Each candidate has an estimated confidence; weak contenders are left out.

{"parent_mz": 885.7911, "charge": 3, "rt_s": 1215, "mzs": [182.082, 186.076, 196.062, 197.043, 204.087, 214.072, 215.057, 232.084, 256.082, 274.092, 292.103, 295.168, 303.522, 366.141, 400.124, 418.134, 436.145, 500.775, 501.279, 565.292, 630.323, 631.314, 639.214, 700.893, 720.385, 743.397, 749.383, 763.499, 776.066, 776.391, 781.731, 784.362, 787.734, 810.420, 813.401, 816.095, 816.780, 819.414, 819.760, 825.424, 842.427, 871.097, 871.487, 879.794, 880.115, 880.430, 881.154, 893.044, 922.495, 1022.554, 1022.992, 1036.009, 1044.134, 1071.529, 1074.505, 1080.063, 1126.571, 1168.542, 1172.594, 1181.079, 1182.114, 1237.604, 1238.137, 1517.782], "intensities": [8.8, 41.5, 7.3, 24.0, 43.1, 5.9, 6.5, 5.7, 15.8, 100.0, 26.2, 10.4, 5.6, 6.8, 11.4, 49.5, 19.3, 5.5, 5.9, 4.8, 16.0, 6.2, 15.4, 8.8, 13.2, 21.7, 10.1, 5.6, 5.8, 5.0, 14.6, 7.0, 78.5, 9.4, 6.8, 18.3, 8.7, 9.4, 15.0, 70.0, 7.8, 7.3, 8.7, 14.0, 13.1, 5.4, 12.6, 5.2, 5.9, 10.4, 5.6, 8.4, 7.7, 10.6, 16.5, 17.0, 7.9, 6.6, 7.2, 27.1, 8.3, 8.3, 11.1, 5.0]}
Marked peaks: 182.082 -> y1 +Y | 295.168 -> y2 +L | 1126.571 -> y20++ | 700.893 -> b13++ | 922.495 -> b17++ | 1022.554 -> b19++ +SL | 1080.063 -> b20++ +D | 1181.079 -> b22++ +SD | 1237.604 -> b23++ +L | 1182.114 -> y21-NH3++ | 1071.529 -> b10-NH3 | 720.385 -> b14-H2O++ | 1172.594 -> b22-NH3++ | 879.794 -> p-H2O+++ | 880.115 -> p-NH3+++
Candidate peptides:
1. SSTKGQTKRNLAKGKEESLDSDLY, probable, 90%
Modifications: none
Elemental formula: C111H187N33O42
Calculated monoisotopic mass: 2654.3511 Da
Error: +0.1 ppm
Matched intensity: 17%
Bonds covered: 7 of 23
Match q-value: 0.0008
From protein: Platelet basic protein (PPBP, P02775)
Position in protein: 35-58
Observed mass: 2654.351 Da
Stretches of unproven order: S1-K4, G5-K13, G14-E17, S18-L19, S21-D22

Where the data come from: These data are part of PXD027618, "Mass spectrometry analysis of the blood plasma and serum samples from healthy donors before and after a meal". The sample derives from Homo sapiens. Prep note: protease digestion skipped. MS/MS acquired on Q Exactive HF.